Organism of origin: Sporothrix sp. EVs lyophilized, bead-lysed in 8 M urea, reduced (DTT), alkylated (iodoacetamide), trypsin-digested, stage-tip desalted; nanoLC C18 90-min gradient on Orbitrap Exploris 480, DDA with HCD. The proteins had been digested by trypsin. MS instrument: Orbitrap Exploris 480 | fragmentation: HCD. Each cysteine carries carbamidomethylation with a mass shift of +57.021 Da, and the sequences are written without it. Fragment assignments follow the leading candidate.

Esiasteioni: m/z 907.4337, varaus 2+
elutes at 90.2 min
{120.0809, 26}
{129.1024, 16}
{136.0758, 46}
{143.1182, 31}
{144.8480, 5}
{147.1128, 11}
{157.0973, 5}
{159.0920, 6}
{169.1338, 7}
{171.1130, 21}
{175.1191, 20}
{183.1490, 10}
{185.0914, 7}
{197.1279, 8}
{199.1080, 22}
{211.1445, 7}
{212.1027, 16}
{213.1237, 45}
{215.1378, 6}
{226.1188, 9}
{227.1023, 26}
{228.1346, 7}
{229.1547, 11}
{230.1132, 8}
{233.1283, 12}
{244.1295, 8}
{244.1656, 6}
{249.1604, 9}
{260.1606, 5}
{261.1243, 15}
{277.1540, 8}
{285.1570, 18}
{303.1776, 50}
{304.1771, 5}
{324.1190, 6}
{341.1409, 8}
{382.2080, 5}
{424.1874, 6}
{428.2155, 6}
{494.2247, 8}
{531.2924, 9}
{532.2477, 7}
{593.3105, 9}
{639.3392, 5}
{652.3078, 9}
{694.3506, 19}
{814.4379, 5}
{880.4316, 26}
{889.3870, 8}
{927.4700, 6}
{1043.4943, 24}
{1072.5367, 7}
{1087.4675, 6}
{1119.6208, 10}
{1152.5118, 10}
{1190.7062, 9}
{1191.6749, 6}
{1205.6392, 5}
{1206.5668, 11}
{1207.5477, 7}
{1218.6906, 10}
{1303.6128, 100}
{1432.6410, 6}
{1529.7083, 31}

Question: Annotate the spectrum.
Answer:
175.1191: y(1)
303.1776: y(2)
531.2924: y(4)
694.3506: y(5)
880.4316: y(6)
1043.4943: y(7)
1206.5668: y(8)
1303.6128: y(9)
652.3078: y(9) 2+
1432.6410: y(10)
1529.7083: y(11)
171.1130: b(2)
285.1570: b(3)
382.2080: b(4)
494.2247: b(5)-NH3
143.1182: a(2)
199.1080: int PE-CO
212.1027: int NP
227.1023: int PE
228.1346: int LN
233.1283: int PY-CO
249.1604: int YL-CO
261.1243: int PY
277.1540: int YL
424.1874: int PYY
136.0758: Y immonium
159.0920: W immonium

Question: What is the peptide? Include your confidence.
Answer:
- GLNPEPYYWYLDQR [99%]

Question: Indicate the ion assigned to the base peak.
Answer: m/z 1303.6128 corresponds to y(9), i.e. the last 9 residues (PYYWYLDQR), charge 1+.

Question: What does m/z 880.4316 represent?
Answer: Ion y(6) is the peak at m/z 880.4316: the last 6 residues (WYLDQR), charge 1+.

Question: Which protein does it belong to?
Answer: asparagine--tRNA ligase (SEUCBS140593_005895, A0ABP0C0B1, Sporothrix eucalyptigena), residues 541 to 554.